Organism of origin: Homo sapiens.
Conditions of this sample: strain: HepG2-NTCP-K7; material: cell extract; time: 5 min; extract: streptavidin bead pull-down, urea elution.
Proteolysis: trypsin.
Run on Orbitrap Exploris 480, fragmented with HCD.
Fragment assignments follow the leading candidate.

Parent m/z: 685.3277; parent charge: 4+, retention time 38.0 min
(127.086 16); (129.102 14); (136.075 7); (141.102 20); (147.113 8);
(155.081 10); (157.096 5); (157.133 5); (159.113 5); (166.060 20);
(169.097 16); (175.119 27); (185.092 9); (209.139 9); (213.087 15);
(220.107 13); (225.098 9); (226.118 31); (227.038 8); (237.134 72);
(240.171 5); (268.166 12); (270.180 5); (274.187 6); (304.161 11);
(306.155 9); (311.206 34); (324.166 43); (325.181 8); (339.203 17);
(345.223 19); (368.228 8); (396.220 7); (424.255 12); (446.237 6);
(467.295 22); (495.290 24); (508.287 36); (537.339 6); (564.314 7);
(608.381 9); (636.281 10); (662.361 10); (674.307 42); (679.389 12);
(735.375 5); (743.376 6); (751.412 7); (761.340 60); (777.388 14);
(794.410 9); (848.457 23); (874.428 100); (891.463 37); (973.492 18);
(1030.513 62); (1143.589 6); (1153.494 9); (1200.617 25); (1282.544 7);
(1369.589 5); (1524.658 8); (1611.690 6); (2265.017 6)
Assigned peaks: 237.13 b2 | 324.17 b3 | 891.46 y7 | 508.29 y4 | 175.12 y1 | 345.22 y3 | 777.39 y6-NH3 | 679.39 y5 | 662.36 y5-NH3 | 209.14 a2 | 794.41 y6 | 1153.49 b11 | 306.16 b3-H2O | 136.08 imm(Y) | 274.19 y2 | 446.24 y7²⁺ | 735.38 b8
Assignment: VHSPSGAVEEC(+57.02)HVSELEPDK(+43.01)YAVR
Match confidence: 40%
Observed mass: 2737.282 Da